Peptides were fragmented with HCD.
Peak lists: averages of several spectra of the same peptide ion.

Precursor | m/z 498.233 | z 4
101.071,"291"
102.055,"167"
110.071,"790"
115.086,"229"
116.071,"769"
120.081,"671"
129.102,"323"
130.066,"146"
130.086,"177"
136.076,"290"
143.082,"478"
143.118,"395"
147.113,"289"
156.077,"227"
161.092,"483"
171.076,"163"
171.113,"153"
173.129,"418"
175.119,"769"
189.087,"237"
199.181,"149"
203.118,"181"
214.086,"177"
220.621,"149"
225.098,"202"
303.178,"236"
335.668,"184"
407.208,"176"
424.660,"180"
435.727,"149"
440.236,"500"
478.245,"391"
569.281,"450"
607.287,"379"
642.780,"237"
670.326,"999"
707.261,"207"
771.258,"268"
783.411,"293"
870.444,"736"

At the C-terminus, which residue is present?
Arginine, symbol R.

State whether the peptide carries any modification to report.
Yes. To be listed: oxidation on M6.

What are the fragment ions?
175.119 (y1), 303.178 (y2), 440.236 (y3), 220.621 (y3++), 569.281 (y4), 670.326 (y5), 335.668 (y5++), 783.411 (y6), 870.444 (y7), 435.727 (y7++), 189.087 (b2), 171.076 (b2-H2O), 161.092 (a2), 143.118 (internal-GI-CO), 171.113 (internal-GI), 225.098 (internal-SH), 101.071 (imm(Q)), 102.055 (imm(E)), 110.071 (imm(H)), 120.081 (imm(F))

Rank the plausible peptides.
STQSHM(+15.99)FDGISLTEHQR
Reliability: 99%

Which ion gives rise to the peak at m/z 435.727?
Peak at m/z 435.727, assigned y7++: the last 7 residues (SLTEHQR), charge 2+.

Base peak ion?
It is y5 at m/z 670.326: the last 5 residues (TEHQR), charge 1+.

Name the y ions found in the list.
y1, y2, y3, y4, y5, y6 and y7.

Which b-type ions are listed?
b2.